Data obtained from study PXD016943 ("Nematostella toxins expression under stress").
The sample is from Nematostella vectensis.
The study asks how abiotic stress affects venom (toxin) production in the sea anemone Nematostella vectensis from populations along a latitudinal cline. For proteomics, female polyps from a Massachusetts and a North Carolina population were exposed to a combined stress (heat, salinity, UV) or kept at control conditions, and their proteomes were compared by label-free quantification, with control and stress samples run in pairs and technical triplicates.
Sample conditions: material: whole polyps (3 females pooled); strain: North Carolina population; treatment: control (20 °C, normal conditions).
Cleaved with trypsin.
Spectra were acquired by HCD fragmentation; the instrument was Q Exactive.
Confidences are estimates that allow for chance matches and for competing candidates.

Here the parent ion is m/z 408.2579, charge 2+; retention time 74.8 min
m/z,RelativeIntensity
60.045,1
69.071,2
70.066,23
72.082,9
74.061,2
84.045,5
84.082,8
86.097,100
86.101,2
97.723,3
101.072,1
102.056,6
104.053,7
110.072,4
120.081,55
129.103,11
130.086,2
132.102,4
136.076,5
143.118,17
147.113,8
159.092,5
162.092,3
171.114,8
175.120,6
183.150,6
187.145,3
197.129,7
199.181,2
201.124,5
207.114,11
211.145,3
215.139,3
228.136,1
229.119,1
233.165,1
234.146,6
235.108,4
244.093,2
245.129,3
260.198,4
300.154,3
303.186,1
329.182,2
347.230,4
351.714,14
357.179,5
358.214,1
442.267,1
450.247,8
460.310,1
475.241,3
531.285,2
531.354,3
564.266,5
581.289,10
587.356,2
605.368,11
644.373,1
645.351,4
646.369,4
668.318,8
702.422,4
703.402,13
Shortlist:
1. IPPFLTK, low, 45%
Neutral mass: 814.501 Da
What each peak is: imm(P) = 70.066, imm(T) = 74.061, imm(K-NH3) = 84.082, imm(L/I) = 86.097, imm(F) = 120.081, y1-H2O = 129.103, y1-NH3 = 130.086, y1 = 147.113, a2 = 183.150, int. LT-CO = 187.145, int. LT-H2O = 197.129, b2 = 211.145, int. LT = 215.139, int. PF = 245.129, y5++ = 303.186, y6++ = 351.714, int. PFL = 358.214, y5-H2O = 587.356, y5 = 605.368, y6 = 702.422